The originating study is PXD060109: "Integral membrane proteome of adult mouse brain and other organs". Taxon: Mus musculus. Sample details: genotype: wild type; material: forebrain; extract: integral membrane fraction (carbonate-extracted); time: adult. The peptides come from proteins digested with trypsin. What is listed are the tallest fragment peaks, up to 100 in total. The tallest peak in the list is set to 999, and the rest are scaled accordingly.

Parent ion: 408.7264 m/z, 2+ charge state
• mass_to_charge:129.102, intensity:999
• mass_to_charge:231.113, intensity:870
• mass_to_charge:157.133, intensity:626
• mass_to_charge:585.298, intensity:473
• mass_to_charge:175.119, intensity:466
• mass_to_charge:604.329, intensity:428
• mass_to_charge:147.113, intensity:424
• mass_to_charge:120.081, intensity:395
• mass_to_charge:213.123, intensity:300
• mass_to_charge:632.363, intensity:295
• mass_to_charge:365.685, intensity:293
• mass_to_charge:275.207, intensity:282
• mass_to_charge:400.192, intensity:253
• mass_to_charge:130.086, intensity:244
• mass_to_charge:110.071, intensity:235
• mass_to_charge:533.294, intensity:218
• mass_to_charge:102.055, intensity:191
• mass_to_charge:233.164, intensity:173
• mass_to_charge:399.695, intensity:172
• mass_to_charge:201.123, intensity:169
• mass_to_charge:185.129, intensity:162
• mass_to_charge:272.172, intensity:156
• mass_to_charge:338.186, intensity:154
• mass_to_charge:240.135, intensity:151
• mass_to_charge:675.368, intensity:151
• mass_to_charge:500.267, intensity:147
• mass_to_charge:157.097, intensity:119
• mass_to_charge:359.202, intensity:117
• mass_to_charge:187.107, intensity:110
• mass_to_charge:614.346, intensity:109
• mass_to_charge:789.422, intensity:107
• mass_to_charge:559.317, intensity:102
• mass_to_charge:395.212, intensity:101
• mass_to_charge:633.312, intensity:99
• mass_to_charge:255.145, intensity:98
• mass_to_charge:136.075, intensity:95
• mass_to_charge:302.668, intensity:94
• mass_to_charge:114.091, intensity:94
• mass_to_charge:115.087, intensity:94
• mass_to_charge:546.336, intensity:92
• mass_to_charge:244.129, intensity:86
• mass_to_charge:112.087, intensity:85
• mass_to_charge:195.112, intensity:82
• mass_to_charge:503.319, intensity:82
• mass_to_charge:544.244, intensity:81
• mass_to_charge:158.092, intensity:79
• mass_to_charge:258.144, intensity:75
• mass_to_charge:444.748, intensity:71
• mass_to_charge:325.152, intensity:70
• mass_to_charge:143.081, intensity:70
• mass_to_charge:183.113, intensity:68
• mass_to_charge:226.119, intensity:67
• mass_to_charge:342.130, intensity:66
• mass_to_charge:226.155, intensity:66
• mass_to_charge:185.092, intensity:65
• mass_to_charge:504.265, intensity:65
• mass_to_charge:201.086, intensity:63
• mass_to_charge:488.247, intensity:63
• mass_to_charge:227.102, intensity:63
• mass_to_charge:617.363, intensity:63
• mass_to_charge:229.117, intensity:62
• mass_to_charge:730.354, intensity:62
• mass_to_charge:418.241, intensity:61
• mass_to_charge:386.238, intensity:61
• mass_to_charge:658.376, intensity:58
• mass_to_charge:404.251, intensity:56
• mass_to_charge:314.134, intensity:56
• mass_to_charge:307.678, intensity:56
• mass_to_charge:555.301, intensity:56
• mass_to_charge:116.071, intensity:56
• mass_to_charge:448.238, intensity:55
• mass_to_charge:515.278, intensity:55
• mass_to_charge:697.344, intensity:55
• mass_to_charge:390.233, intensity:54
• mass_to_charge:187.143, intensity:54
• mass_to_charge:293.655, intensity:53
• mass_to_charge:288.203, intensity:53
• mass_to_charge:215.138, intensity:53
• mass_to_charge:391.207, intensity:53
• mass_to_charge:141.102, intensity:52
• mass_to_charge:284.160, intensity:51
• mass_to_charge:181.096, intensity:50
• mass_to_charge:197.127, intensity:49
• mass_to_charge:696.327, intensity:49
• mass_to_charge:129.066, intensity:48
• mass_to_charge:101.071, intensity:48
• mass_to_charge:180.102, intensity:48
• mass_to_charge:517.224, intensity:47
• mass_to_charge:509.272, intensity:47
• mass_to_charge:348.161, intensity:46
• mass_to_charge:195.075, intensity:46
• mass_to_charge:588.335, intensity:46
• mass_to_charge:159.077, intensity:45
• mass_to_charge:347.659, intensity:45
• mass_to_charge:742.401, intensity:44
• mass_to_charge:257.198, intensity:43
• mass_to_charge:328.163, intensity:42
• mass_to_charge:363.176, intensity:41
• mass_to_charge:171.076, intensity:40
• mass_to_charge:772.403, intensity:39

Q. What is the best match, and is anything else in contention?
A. [+27.9949]-IAAEEKK (85%)

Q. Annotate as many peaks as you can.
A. 102.055 -> immonium E, 114.091 -> a1, 129.102 -> y1-18, 130.086 -> y1-17, 147.113 -> y1, 185.129 -> a2, 195.112 -> b2-18, 213.123 -> b2, 257.198 -> y2-18, 258.144 -> y4-18^2+, 275.207 -> y2, 284.160 -> b3, 302.668 -> y5^2+, 338.186 -> y6^2+, 386.238 -> y3-18, 404.251 -> y3, 515.278 -> y4-18, 533.294 -> y4, 604.329 -> y5, 675.368 -> y6

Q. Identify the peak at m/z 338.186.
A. m/z 338.186 is identified as y6^2+, representing the last 6 residues (AAEEKK), charge 2+.

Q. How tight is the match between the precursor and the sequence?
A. The expected m/z is 408.7267, making the error -0.8 ppm.

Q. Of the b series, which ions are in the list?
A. b2 and b3.